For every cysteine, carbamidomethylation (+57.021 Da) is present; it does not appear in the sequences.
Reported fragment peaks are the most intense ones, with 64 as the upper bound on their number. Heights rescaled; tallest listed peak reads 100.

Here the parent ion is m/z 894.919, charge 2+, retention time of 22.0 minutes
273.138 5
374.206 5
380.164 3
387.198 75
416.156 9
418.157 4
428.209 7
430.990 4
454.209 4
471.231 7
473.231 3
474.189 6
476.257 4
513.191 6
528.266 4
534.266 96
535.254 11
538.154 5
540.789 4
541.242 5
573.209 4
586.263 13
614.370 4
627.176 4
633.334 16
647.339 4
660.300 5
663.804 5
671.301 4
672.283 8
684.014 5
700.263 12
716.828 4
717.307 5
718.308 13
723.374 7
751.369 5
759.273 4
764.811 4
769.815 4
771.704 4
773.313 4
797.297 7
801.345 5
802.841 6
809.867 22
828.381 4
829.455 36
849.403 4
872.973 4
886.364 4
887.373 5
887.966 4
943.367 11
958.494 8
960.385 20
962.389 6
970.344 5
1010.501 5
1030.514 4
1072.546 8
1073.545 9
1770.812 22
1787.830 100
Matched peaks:
ion	m/z
y3	387.198
internal-WND	416.156
b4-NH3	454.209
b4	471.231
y4	534.266
b5	586.263
y5	633.334
y12(2+)	716.828
b6	717.307
y13(2+)	809.867
y7	829.455
b8-NH3	943.367
y8	958.494
b8	960.385
y9	1072.546
y9+i	1073.545
Peptide candidates:
  GLWNDMNEPVVFPDR (very high, 99%)
Modifications: none; Elemental formula: C80H117N21O24S; Calculated monoisotopic mass: 1787.8301 Da; Matched intensity: 49%; Bonds covered: 10 of 14; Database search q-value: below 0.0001; From protein: Alpha-glucosidase (Amuc_1870, B2UN73); Position in protein: 398-412; Protein's organism: Akkermansia muciniphila; Neutral mass: 1787.823 Da

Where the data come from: This sample is of Akkermansia muciniphila ATCC BAA-835 origin. Proteins were digested with trypsin. Data acquired on timsTOF Pro.